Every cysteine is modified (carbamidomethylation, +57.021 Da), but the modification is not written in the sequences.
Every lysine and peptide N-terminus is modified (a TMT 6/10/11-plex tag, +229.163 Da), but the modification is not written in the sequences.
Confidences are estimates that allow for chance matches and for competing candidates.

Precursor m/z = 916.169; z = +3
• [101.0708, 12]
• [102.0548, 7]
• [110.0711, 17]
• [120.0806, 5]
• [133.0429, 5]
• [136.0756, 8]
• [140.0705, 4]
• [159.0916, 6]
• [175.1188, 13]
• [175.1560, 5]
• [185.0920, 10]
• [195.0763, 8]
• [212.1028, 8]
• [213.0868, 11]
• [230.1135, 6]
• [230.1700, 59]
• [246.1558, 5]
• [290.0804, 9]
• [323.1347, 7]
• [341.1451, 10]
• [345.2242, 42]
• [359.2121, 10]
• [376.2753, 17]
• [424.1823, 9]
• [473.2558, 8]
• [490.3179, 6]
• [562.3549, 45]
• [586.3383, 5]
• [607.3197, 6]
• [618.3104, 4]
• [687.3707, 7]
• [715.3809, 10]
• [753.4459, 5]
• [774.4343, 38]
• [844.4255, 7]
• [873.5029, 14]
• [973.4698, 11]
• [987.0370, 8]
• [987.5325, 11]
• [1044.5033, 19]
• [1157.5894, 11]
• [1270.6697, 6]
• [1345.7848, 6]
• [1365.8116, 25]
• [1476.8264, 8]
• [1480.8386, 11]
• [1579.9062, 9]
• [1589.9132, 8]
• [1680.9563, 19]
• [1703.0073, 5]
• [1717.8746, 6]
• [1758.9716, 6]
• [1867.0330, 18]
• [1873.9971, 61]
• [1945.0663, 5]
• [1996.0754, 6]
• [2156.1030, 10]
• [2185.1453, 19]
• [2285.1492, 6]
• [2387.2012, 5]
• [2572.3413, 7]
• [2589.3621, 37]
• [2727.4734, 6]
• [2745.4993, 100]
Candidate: ENLEEEAIIMKDVPDWK
How sure: 99%
Formula: C115[13C]12H203N24[15N]3O37S | Monoisotopic mass: 2745.4868 Da | Cleavages seen: 15 of 16 | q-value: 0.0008 | Protein: NADH dehydrogenase [ubiquinone] 1 alpha subcomplex subunit 13 (NDUFA13, Q9P0J0) | Protein positions: 89-105 | Organism: Homo sapiens | Precursor neutral mass: 2745.485 Da | Stretches of unproven order: P14-D15
Identified fragments:
imm. E	102.0548
imm. W	159.0916
whole tag	230.1700
b1+	359.2121
y1+	376.2753
b2+	473.2558
y2+	562.3549
b3+	586.3383
b4+	715.3809
y4+	774.4343
b5+	844.4255
y5+	873.5029
b6+	973.4698
b13++	987.0370
b13++ M+1	987.5325
b7+	1044.5033
b8+	1157.5894
b9+	1270.6697
y7+	1345.7848
y8+	1476.8264
y9+	1589.9132
y10+	1703.0073
b11+	1758.9716
b12+	1873.9971
b15+	2185.1453

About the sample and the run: organism=Homo sapiens. Conditions of this sample: material: esophageal biopsy; multiplexed: Barrett's esophagus, paired adjacent normal and non-Barrett's control biopsies. Peptides were produced with trypsin as the protease. The experiment used Q Exactive HF-X as its mass spectrometer. The peak lists were processed by MaxQuant, which moves fragments of known charge to their 1+ m/z.